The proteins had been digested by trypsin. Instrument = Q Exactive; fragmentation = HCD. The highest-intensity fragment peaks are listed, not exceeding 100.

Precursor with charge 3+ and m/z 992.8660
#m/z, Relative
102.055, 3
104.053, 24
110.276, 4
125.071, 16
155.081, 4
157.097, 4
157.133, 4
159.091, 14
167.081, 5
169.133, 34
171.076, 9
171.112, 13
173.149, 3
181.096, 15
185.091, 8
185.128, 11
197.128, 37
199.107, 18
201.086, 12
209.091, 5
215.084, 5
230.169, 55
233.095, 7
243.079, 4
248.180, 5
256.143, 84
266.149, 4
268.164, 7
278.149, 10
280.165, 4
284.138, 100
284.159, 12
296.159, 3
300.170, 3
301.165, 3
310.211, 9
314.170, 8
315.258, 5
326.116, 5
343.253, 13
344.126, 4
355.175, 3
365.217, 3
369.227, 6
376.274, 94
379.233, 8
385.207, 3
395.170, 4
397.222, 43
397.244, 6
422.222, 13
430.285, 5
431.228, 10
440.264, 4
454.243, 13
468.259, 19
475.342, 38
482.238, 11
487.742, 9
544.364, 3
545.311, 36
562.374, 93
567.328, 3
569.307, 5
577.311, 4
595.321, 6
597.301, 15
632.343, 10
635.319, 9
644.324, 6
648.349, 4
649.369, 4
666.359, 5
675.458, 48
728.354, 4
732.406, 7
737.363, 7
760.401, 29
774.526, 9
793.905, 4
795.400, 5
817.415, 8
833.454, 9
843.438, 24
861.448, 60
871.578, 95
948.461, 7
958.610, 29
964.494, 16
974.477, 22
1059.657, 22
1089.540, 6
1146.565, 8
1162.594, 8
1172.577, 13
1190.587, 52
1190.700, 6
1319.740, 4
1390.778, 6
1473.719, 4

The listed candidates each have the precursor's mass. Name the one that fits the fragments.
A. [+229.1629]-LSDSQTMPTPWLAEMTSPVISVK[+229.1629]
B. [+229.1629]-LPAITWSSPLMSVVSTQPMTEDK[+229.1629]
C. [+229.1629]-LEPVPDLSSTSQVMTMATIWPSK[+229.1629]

A, sequence [+229.1629]-LSDSQTMPTPWLAEMTSPVISVK[+229.1629].

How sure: confident, 99%
Peak assignments: 102.06 is immonium E; 104.05 is immonium M; 157.10 is internal SP-CO; 157.13 is internal LA-CO; 159.09 is immonium W; 167.08 is internal SP-H2O; 169.13 is internal PV-CO; 171.11 is internal PT-CO; 181.10 is internal PT-H2O; 185.09 is internal SP; 185.13 is internal LA; 197.13 is internal PV; 199.11 is internal PT; 201.09 is internal AE; 215.08 is internal TM-H2O; 230.17 is intact tag; 233.10 is internal TM; 256.14 is internal PW-CO; 266.15 is internal SPV-H2O; 278.15 is internal PTP-H2O; 284.14 is internal PW; 284.16 is internal SPV; 296.16 is internal PTP; 300.17 is internal WL; 310.21 is internal PVI; 314.17 is internal LAE; 315.26 is a1+; 343.25 is b1+; 376.27 is y1+; 385.21 is internal TSPV; 397.22 is internal PWL; 397.24 is internal SPVI; 430.29 is b2+; 468.26 is internal PWLA; 475.34 is y2+; 482.24 is internal PTPW; 544.36 is y3-H2O+; 545.31 is b3+; 562.37 is y3+; 595.32 is internal PTPWL; 597.30 is internal PWLAE; 632.34 is b4+; 666.36 is internal PTPWLA; 675.46 is y4+; 732.41 is a5+; 760.40 is b5+; 774.53 is y5+; 833.45 is a6+; 843.44 is b6-H2O+; 861.45 is b6+; 871.58 is y6+; 958.61 is y7+; 974.48 is b7-H2O+; 1059.66 is y8+; 1089.54 is b8+; 1162.59 is a9+; 1172.58 is b9-H2O+; 1190.59 is b9+; 1190.70 is y9+; 1319.74 is y10+; 1390.78 is y11+; 1473.72 is b11+